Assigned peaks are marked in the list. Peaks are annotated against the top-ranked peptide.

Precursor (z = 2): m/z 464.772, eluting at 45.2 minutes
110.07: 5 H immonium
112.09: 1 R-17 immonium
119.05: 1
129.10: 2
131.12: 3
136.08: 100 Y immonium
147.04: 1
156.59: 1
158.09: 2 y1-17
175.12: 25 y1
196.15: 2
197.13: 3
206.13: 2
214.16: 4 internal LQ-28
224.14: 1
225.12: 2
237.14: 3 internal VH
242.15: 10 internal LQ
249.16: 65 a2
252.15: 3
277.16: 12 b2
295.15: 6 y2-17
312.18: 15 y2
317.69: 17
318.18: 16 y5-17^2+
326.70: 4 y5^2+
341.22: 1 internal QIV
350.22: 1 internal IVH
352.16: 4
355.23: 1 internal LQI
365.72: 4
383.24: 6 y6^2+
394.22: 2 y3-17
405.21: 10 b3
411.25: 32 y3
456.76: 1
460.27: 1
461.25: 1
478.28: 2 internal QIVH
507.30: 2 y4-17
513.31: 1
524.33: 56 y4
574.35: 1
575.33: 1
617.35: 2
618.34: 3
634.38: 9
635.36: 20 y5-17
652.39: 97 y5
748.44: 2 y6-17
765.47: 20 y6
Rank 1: YLQIVHR (confidence 99%)
Mods: none; Calculated mass: 927.5290 Da; Bonds covered: 6 of 6; Neutral mass: 927.529 Da; Residues whose order the peaks leave open: none

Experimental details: Digested with trypsin. Note that the data were acquired on Orbitrap Exploris 480 with HCD fragmentation.